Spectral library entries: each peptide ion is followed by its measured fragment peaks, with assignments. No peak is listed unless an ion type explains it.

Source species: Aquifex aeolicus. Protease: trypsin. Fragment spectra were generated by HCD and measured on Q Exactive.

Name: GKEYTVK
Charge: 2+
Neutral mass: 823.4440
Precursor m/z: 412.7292
• 639.335 → 10000 [y5+]
• 186.124 → 4529 [b2+]
• 510.294 → 2524 [y4+]
• 621.322 → 2406 [y5-H2O+]
• 246.181 → 2240 [y2+]
• 376.149 → 1747 [int(EYT-H2O)]
• 169.097 → 1632 [b2-NH3+]
• 347.227 → 1520 [y3+]
• 384.219 → 1461 [y6++]
• 315.166 → 1146 [b3+]
• 394.159 → 987 [int(EYT)]
• 297.156 → 894 [b3-H2O+]
• 375.704 → 888 [y6-NH3++]
• 561.267 → 611 [b5-H2O+]
• 678.348 → 594 [b6+]
• 478.229 → 558 [b4+]
Certainty: 99%

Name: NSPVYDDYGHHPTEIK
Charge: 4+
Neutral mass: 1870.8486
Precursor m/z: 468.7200
• 587.339 → 10000 [y5+]
• 174.087 → 9130 [a2+]
• 737.835 → 6911 [y12++]
• 656.303 → 6158 [y11++]
• 724.395 → 5394 [y6+]
• 459.747 → 5124 [y8++]
• 260.196 → 4805 [y2+]
• 202.082 → 4285 [b2+]
• 598.791 → 3359 [y10++]
• 294.174 → 3339 [y5++]
• 706.393 → 2559 [y6-H2O+]
• 328.150 → 2312 [int(PTE)]
• 282.110 → 2200 [b3-NH3+]
• 541.273 → 1845 [y9++]
Certainty: 99%

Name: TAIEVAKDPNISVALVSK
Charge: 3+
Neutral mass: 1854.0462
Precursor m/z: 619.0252
• 173.092 → 10000 [b2+]
• 1027.613 → 9175 [y10+]
• 215.139 → 8578 [y4-NH3++]
• 703.427 → 6985 [y7+]
• 243.134 → 6160 [int(IE)]
• 635.871 → 3913 [y12++]
• 286.177 → 3503 [b3+]
• 200.140 → 3489 [int(AK)]
• 1142.641 → 3421 [y11+]
• 234.145 → 3384 [y2+]
• 721.427 → 3292 [y14++ iso1]
• 785.443 → 3051 [y15++]
• 1039.544 → 3029 [b10+]
• 776.943 → 2635 [y15-H2O++ iso1]
• 828.436 → 2621 [b8+]
• 841.985 → 2582 [y16++]
• 517.334 → 2475 [y5+]
• 816.516 → 2457 [y8+]
• 228.134 → 2373 [int(NI)]
• 776.440 → 2314 [y15-H2O++]
• 315.165 → 2202 [int(AKD)]
• 720.925 → 2094 [y14++]
• 616.404 → 1901 [y6+]
• 415.217 → 1892 [b4+]
• 671.390 → 1676 [y13++]
Certainty: 99%

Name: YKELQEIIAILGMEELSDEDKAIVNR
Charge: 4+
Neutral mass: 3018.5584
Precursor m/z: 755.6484
• 853.403 → 10000 [y15++]
• 909.945 → 4056 [y16++]
• 1088.594 → 3625 [b9+]
• 1146.570 → 2793 [y10+]
• 175.118 → 2699 [y1+]
• 904.475 → 2429 [b7+]
• 759.372 → 2138 [y13++]
• 1201.678 → 1929 [b10+]
• 824.892 → 1753 [y14++]
• 694.853 → 1486 [y12++]
• 791.391 → 1362 [b6+]
• 1017.558 → 1296 [b8+]
• 388.228 → 1260 [y3+]
• 630.332 → 1213 [y11++]
• 356.216 → 1145 [int(EII)]
Certainty: 99%

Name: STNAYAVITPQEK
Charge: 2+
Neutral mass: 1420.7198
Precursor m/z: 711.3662
• 501.267 → 10000 [y4+]
• 885.503 → 6812 [y8+]
• 602.316 → 4949 [y5+]
• 1048.568 → 4475 [y9+]
• 715.398 → 4250 [y6+]
• 814.468 → 4158 [y7+]
• 374.167 → 3479 [b4+]
• 303.130 → 2427 [b3+]
• 285.119 → 1203 [b3-H2O+]
• 349.151 → 1191 [int(NAY)]
• 1119.611 → 1070 [y10+]
• 346.171 → 1065 [a4+]
• 186.087 → 996 [int(NA)]
• 608.273 → 982 [b6+]
• 355.162 → 886 [int(PQE)]
• 356.158 → 830 [b4-H2O+]
• 189.088 → 743 [b2+]
• 226.118 → 679 [int(PQ)]
• 537.232 → 641 [b5+]
• 1233.657 → 624 [y11+]
• 171.077 → 587 [b2-H2O+]
• 584.301 → 577 [y5-H2O+]
• 161.092 → 569 [a2+]
• 158.092 → 564 [int(NA-CO)]
• 509.236 → 534 [a5+]
• 216.099 → 521 [int(TN)]
• 420.187 → 519 [int(NAYA)]
• 483.257 → 470 [y4-H2O+]
• 258.146 → 407 [y2-H2O+]
• 520.205 → 390 [b5-NH3+]
Certainty: 99%